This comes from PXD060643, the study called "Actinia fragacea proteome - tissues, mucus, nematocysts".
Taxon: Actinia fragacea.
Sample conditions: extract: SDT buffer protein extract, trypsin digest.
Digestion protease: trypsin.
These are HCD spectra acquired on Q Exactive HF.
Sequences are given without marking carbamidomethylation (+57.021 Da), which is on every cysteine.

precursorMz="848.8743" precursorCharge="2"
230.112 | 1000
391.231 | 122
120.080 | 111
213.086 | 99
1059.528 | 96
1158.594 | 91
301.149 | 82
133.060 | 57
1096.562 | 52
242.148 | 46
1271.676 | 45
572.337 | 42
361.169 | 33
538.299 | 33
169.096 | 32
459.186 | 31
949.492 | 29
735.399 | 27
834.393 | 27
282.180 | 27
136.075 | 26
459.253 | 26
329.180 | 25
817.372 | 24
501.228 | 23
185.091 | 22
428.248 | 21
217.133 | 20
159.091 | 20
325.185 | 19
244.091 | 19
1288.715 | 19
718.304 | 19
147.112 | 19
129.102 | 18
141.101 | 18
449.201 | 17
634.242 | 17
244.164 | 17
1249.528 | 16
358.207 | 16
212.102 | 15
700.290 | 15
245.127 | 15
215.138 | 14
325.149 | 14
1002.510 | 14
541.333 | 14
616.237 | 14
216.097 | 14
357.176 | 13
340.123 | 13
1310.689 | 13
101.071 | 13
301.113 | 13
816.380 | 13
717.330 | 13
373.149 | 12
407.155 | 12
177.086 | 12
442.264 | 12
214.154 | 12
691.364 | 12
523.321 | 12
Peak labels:
133.060,y1 +N
230.112,y2 +P
301.149,y3 +A
449.201,b4
834.393,b8
1249.528,b13
212.102,y2-H2O
213.086,y2-NH3
718.304,b7-NH3
816.380,b8-H2O
817.372,b8-NH3
141.101,int. AP-CO
169.096,int. AP
216.097,int. TN
244.091,int. EGG
357.176,int. GIDA
120.080,imm. F
136.075,imm. Y
Best match: YGIDATNVGDEGGFAPN, 90%
Elemental formula: C73H105N19O28; Calculated mass: 1695.7376 Da; Cleavages seen: 6 of 16; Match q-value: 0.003; Measured neutral mass: 1695.734 Da; Cleavage: one end was not made by the enzyme; Residues whose order the peaks leave open: Y1-D4, A5-V8, G9-G13